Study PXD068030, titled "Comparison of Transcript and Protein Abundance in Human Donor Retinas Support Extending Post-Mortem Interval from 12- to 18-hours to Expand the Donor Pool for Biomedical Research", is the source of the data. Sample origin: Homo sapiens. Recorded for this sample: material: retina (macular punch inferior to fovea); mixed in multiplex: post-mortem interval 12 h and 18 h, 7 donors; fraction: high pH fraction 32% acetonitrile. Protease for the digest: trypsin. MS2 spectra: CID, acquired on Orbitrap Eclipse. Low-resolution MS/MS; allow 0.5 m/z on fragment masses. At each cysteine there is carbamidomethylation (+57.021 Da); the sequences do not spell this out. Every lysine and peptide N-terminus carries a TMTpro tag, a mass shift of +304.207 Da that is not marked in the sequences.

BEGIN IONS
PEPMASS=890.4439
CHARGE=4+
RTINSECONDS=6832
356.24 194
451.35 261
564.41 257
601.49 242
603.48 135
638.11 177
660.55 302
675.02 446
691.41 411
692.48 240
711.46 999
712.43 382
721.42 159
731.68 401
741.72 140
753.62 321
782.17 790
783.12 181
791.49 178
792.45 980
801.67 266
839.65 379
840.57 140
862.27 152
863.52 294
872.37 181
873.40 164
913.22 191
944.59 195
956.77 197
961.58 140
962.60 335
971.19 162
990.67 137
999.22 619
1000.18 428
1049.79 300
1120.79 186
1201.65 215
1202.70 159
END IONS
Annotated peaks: 451.35: y1; 711.46: y3; 356.24: y3++; 961.58: y5; 660.55: y8++; 753.62: y9++; 839.65: y11++; 913.22: y12++; 1049.79: y15++; 691.41: b3; 1201.65: b9; 601.49: b9++; 1120.79: b18++; 944.59: y5-NH3; 801.67: b13-H2O++; 782.17: y10++ or b12++; 999.22: y14++ or b16++; 692.48: b3 isotope; 712.43: y3 isotope; 1202.70: b9 isotope
Candidate: EWAPGAEGVFLTGDFN(deam)GWNPFSYPYK
Confidence: 0.75
Next best: EWAPGAEGVFLTGDFNGWN(deam)PFSYPYK (0.05); something else (0.20)
Too few site-determining ions to place the modification firmly.
Observed mass: 3557.746 Da